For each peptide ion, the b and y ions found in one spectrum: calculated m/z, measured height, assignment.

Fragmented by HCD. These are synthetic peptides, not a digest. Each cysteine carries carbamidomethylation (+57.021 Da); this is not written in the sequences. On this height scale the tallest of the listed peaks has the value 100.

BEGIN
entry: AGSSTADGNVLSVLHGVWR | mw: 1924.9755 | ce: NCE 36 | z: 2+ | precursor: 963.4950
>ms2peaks
(129.066,9) b2
(175.119,28) y1
(216.098,9) b3
(361.198,21) y2
(460.267,8) y3
(517.288,55) y4
(590.242,4) b7
(654.347,58) y5
(767.431,48) y6
(860.374,9) b10
(866.500,21) y7
(953.532,85) y8
(1066.616,100) y9
(1165.684,38) y10
(1279.727,16) y11
(1336.748,50) y12
(1451.775,41) y13
(1522.812,24) y14
END

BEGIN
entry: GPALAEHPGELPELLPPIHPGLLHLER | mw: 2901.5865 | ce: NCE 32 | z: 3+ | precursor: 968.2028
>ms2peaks
(155.081,6) b2
(175.119,10) y1
(226.119,10) b3
(304.162,1) y2
(339.203,3) b4
(387.201,1) b8(2+)
(410.240,2) b5
(467.777,5) y8(2+)
(536.307,6) y9(2+)
(539.282,3) b6
(554.305,2) y4
(585.301,4) b12(2+)
(641.375,6) y11(2+)
(649.822,9) b13(2+)
(667.389,2) y5
(676.341,20) b7
(689.901,100) y12(2+)
(706.364,6) b14(2+)
(746.443,2) y13(2+)
(762.906,2) b15(2+)
(773.394,2) b8
(837.494,4) y7
(934.547,51) y8
(959.458,9) b10
(985.031,2) b19(2+)
(1071.606,12) y9
(1072.542,21) b11
(1114.134,6) y20(2+)
(1169.595,2) b12
(1184.690,3) y10
(1281.743,16) y11
(1298.638,9) b13
(1378.795,40) y12
(1411.722,8) b14
(1491.879,2) y13
(1524.806,19) b15
END

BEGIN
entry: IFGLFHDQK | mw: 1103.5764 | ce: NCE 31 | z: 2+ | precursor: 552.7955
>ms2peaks
(147.113,10) y1
(261.160,24) b2
(275.171,16) y2
(318.181,28) b3
(337.666,2) y5(2+)
(390.198,10) y3
(394.208,3) y6(2+)
(422.719,14) y7(2+)
(431.265,2) b4
(496.253,38) y8(2+)
(527.257,22) y4
(674.326,30) y5
(715.393,2) b6
(787.410,9) y6
(830.420,11) b7
(844.431,100) y7
(958.478,2) b8
(991.500,38) y8
END

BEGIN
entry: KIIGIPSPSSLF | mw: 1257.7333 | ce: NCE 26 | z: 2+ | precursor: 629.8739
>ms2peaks
(166.086,19) y1
(242.186,3) b2
(279.170,10) y2
(355.270,9) b3
(366.202,2) y3
(412.292,4) b4
(490.792,7) b10(2+)
(525.376,100) b5
(547.334,6) b11(2+)
(550.287,16) y5
(622.429,2) b6
(637.319,2) y6
(709.461,11) b7
(734.372,71) y7
(847.456,2) y8
(893.545,5) b9
(904.477,6) y9
(980.578,25) b10
(1017.562,4) y10
(1093.662,18) b11
END